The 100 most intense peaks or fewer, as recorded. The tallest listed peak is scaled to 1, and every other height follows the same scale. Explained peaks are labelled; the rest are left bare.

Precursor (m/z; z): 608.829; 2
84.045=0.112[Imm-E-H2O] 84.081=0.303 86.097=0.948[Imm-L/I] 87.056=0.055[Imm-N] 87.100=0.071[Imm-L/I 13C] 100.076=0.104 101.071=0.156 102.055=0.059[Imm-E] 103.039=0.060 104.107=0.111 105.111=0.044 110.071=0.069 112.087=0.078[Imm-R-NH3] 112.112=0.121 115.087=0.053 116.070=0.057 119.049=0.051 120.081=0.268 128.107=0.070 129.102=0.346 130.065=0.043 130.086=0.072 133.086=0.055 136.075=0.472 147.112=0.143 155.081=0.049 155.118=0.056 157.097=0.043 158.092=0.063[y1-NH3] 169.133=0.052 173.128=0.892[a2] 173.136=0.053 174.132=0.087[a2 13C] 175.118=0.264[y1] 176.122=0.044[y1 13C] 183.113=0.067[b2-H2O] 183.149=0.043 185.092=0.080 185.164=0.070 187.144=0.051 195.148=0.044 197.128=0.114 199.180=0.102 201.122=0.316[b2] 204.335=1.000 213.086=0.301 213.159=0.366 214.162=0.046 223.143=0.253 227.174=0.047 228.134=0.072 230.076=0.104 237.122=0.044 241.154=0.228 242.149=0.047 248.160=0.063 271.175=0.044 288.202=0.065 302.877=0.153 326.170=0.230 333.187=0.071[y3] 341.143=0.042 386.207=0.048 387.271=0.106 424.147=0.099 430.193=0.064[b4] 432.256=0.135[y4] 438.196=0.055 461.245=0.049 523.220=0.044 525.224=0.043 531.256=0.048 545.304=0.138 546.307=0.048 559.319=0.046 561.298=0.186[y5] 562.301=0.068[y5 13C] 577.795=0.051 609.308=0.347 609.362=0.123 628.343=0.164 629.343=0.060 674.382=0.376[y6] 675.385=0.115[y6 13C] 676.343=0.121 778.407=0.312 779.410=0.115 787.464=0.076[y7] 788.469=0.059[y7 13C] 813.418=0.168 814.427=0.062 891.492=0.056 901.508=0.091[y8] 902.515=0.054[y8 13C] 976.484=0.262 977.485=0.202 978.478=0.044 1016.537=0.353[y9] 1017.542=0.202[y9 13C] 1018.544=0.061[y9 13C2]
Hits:
1) TVDNLLEVSAR, 99%
PTMs: none
Protein: Heat shock protein beta-2 (Hspb2, Q99PR8)
Protein positions: 92-102
Organism: Mus musculus
Neutral mass: 1215.643 Da

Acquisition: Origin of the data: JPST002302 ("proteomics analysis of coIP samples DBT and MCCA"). The analysed material came from Mus musculus. The sample was digested using trypsin. The peptide ions were fragmented by HCD; the mass spectrometer was Q Exactive.